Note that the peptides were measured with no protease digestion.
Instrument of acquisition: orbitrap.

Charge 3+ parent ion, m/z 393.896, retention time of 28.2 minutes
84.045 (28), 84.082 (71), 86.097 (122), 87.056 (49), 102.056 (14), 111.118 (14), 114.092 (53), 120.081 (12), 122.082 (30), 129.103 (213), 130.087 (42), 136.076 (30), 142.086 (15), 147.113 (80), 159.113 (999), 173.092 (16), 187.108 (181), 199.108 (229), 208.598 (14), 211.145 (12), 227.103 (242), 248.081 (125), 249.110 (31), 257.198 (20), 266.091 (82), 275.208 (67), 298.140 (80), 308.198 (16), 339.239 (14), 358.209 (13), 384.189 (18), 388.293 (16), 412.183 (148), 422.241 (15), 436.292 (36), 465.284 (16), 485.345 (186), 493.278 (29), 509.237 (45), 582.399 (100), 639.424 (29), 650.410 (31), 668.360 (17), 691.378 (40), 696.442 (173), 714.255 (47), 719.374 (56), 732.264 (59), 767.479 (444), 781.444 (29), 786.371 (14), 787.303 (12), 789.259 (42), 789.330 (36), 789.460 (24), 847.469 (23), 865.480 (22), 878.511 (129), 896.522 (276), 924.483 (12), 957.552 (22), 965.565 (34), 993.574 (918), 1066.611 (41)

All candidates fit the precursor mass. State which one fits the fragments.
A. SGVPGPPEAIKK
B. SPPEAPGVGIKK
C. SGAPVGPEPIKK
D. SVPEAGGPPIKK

SVPEAGGPPIKK, option D.

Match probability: 99%
Assignments: {"Imm-E-H2O": 84.045, "Imm-K-NH3": 84.082, "Imm-L/I": 86.097, "Imm-E": 102.056, "y1-H2O": 129.103, "y1-NH3": 130.087, "y1": 147.113, "a2": 159.113, "b2": 187.108, "internal-PE-CO": 199.108, "internal-PI": 211.145, "internal-PE": 227.103, "y2-H2O": 257.198, "y2": 275.208, "internal-PEA": 298.140, "internal-PPI": 308.198, "internal-PIK": 339.239, "y3": 388.293, "internal-PEAGG": 412.183, "internal-PPIK": 436.292, "y4": 485.345, "internal-PEAGGP": 509.237, "y5": 582.399, "y6": 639.424, "y7": 696.442, "y8": 767.479, "y9-H2O": 878.511, "y9": 896.522, "y10": 993.574}